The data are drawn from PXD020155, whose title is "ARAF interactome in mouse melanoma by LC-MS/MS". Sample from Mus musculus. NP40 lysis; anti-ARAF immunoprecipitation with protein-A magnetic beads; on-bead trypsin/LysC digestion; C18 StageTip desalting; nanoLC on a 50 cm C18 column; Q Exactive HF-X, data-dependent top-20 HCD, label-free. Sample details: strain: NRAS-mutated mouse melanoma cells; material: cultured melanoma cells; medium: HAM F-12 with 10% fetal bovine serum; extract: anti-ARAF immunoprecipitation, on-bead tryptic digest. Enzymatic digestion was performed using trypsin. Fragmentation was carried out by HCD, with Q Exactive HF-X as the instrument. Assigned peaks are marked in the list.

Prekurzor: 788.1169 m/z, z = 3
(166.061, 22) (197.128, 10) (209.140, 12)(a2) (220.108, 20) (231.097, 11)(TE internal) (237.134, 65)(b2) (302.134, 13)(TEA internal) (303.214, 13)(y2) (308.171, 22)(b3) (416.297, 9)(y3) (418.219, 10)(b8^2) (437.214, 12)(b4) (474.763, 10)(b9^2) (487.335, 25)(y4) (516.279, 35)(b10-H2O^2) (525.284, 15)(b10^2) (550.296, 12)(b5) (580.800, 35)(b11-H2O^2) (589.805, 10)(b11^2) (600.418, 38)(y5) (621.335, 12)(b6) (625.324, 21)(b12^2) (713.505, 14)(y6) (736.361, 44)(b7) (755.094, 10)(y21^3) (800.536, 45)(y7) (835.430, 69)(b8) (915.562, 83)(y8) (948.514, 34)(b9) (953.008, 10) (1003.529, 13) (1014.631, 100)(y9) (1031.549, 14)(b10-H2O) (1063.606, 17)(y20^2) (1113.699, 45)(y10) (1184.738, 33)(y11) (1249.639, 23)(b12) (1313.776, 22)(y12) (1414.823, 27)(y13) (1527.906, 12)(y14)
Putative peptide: VHAELADVLTEAVVDSILAIRK (0.99)
Chemical formula: C105H180N28O33
Calculated monoisotopic mass: 2361.3268 Da
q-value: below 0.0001
Source protein: T-complex protein 1 subunit zeta (Cct6a, P80317)
Position in protein: 160-181
Protein's organism: Mus musculus
Observed mass: 2361.329 Da